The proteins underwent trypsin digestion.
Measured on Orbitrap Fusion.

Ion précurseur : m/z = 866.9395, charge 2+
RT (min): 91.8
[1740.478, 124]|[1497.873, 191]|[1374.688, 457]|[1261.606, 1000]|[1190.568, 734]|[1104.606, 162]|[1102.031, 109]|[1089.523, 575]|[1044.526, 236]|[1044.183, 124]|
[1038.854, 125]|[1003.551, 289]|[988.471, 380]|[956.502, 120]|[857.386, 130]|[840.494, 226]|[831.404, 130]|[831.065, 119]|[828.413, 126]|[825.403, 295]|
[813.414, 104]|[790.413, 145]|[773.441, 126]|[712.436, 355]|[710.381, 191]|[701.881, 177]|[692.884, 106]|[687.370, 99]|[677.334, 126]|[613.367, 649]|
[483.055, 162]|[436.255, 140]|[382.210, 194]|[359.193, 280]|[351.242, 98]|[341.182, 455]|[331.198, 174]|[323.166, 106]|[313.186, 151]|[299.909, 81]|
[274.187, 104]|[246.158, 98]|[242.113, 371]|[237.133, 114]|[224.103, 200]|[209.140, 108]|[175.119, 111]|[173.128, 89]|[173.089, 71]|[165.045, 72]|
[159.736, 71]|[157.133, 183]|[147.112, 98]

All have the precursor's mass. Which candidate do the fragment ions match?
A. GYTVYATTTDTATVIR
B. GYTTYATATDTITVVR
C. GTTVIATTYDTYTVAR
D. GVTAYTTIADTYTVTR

C

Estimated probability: 0.99
Explained peaks:
y1 175.12
b3-H2O 242.11
y2 246.16
a4 331.20
b4-H2O 341.18
b4 359.19
y6 710.38
y7 825.40
y8 988.47
y9 1089.52
y10 1190.57
y11 1261.61
y12 1374.69